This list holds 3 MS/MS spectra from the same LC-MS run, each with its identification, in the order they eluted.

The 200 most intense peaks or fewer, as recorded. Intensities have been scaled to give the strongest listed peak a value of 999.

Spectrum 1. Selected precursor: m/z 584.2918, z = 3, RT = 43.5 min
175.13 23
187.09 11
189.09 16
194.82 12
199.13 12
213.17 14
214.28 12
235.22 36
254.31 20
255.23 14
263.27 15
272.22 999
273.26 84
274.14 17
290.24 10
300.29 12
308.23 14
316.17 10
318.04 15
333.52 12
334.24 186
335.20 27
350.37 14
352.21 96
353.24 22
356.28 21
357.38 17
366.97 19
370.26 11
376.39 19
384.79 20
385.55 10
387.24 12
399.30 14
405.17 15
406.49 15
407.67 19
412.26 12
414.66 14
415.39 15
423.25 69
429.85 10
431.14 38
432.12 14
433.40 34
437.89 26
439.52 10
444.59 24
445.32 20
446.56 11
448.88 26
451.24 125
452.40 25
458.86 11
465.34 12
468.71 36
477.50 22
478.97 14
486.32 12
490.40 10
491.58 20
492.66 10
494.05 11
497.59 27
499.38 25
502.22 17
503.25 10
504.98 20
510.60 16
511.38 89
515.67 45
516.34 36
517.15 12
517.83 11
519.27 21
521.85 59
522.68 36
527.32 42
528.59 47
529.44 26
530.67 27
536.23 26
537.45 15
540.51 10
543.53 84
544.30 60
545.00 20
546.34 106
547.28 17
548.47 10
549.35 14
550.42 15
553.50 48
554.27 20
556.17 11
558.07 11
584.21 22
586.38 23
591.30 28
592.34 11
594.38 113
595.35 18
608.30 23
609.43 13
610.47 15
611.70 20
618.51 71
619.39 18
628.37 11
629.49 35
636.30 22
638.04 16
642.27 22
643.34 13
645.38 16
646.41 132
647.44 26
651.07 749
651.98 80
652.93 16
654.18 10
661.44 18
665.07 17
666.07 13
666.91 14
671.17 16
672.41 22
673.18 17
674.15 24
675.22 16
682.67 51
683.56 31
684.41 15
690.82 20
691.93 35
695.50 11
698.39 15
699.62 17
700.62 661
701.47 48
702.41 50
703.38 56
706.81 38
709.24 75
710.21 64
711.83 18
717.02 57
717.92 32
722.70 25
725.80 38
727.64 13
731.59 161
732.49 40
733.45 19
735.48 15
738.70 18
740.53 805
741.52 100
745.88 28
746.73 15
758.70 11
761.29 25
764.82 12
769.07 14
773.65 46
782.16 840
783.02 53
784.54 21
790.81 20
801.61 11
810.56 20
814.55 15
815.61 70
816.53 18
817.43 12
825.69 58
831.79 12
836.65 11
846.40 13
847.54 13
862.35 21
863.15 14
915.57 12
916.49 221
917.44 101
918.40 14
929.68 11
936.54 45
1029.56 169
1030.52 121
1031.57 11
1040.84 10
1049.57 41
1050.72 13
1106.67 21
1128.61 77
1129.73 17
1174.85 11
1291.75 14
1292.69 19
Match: TSYVLTDRLGEEDPR (confidence 0.99)
Precursor error: +0.1 ppm; Matched intensity: 53%; Measured neutral mass: 1749.854 Da; Residues whose order the peaks leave open: D7-R8, E12-D13
Explained peaks: 272.22 is y2, 782.16 is y13^2, 740.53 is b13^2, 651.07 is y11^2, 700.62 is y12^2, 334.24 is b3-H2O, 731.59 is b13-H2O^2, 451.24 is b4, 594.38 is y10^2, 546.34 is b5-H2O, 352.21 is b3, 543.53 is y9^2, 618.51 is b11^2, 825.69 is y14^2, 702.41 is y6, 936.54 is b8, 1049.57 is b9, 452.40 is b4 13C, 175.13 is y1, 353.24 is b3 13C, 1106.67 is b10, 547.28 is b5-H2O 13C, 1050.72 is b9 13C

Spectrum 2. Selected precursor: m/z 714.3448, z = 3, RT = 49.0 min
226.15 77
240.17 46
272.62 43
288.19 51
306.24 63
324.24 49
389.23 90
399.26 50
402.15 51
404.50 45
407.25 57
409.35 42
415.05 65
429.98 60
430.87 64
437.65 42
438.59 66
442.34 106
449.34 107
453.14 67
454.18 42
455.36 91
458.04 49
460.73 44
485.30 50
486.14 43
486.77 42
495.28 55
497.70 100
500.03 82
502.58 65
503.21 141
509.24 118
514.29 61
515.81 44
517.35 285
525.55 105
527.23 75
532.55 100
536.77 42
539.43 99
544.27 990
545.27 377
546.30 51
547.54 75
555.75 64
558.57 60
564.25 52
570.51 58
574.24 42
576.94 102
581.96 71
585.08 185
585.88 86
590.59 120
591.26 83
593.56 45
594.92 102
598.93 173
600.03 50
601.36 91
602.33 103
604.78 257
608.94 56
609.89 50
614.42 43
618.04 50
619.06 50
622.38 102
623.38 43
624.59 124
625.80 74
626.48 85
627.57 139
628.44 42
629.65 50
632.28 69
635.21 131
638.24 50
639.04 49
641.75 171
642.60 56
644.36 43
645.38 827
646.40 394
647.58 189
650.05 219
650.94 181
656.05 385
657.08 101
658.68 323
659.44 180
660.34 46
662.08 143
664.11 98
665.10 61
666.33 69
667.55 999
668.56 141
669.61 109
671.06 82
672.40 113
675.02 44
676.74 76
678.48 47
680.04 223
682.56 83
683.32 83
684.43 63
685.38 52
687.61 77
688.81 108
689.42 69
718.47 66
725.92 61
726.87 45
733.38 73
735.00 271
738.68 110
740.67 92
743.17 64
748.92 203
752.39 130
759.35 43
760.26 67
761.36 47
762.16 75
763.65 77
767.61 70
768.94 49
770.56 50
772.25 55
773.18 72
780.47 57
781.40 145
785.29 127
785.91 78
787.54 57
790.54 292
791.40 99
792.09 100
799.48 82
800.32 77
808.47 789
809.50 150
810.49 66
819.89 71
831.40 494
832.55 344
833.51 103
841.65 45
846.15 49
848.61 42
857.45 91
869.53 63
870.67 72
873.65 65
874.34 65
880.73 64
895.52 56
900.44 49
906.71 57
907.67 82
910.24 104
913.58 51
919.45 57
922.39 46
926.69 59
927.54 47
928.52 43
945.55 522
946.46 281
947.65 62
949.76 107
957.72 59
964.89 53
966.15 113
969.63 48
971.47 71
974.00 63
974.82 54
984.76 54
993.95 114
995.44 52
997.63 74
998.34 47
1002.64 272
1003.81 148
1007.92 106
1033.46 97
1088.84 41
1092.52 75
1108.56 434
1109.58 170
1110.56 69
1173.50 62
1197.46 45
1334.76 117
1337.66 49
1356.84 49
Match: HGEKLGWPQYNWTPNSAR (confidence 0.99)
Precursor error: -5.3 ppm; Matched intensity: 36%; Measured neutral mass: 2140.013 Da; Residues whose order the peaks leave open: G2-E3, K4-G6, P8-Q9, P14-R18
Explained peaks: 667.55 is y11^2, 544.27 is y5, 645.38 is y6, 808.47 is b7, 945.55 is y8, 831.40 is y7, 1108.56 is y9, 646.40 is y6 13C, 656.05 is b11^2, 545.27 is y5 13C, 517.35 is b9^2, 946.46 is y8 13C, 1002.64 is y17^2, 748.92 is b12^2, 598.93 is b10^2, 1109.58 is y9 13C, 809.50 is b7 13C, 622.38 is b6, 1033.46 is b9, 799.48 is b13^2, 324.24 is b3, 623.38 is b6 13C

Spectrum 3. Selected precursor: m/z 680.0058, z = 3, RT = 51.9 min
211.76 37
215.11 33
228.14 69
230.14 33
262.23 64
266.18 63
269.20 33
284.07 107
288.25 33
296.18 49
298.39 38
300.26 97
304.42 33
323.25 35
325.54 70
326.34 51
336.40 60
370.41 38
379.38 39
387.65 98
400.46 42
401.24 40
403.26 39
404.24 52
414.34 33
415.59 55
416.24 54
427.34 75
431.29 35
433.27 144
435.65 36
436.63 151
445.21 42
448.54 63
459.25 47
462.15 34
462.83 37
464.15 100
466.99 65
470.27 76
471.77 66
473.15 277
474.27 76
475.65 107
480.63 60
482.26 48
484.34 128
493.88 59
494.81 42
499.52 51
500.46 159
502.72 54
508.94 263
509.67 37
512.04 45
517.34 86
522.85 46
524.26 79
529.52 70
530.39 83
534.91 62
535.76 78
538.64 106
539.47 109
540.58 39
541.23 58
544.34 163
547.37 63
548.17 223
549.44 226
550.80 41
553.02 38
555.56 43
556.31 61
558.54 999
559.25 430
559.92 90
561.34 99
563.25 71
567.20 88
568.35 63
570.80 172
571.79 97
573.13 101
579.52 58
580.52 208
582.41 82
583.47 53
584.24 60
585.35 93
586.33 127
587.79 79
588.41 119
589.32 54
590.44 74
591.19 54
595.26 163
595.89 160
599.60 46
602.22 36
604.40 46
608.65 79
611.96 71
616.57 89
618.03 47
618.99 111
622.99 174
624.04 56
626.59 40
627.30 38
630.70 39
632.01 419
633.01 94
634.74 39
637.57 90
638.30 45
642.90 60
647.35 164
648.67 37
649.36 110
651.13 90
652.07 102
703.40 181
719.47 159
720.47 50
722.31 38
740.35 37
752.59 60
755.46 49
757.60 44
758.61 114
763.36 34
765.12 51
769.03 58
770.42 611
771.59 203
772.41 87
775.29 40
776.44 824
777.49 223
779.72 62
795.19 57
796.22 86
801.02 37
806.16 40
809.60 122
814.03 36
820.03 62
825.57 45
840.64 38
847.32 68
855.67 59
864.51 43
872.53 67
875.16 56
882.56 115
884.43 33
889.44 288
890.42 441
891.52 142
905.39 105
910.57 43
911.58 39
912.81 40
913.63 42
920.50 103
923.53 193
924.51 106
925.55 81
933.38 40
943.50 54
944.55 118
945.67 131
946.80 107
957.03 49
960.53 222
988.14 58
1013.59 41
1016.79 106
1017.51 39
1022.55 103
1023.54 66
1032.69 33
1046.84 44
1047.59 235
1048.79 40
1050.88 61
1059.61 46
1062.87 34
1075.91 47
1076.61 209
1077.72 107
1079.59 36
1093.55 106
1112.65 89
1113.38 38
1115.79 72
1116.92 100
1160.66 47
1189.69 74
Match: QNRFDGQVAVFGSDLQEK (confidence 0.90)
Precursor error: +2.0 ppm; Matched intensity: 20%; From protein: Ubiquitin-like modifier-activating enzyme 1 (UBA1, A0A0B8RZ10); Organism: Sus scrofa; Measured neutral mass: 2036.996 Da; Residues whose order the peaks leave open: Q1-V8, S13-D14, Q16-K18
Explained peaks: 558.54 is b10^2, 776.44 is y7, 632.01 is b11^2, 508.94 is b9^2, 777.49 is y7 13C, 923.53 is y8, 719.47 is y6, 945.67 is b8, 1093.55 is y10, 924.51 is y8 13C, 1022.55 is y9, 517.34 is y4, 1023.54 is y9 13C, 404.24 is y3, 720.47 is y6 13C

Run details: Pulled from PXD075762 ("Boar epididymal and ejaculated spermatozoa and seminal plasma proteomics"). The origin of the sample is Sus scrofa domesticus. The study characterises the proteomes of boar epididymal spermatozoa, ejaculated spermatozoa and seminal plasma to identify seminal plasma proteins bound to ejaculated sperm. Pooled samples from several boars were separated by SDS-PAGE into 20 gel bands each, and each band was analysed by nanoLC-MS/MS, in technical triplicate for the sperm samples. Experimental condition: strain: Pietrain; material: ejaculated spermatozoa; health: mature fertile; fraction: gel band 3; extract: SDS extraction, SDS-PAGE in-gel tryptic digest. The peptides result from digestion with trypsin. Precursors were fragmented using CID; instrument: LTQ Orbitrap Velos. MS2 resolution: low (0.5 m/z tolerance).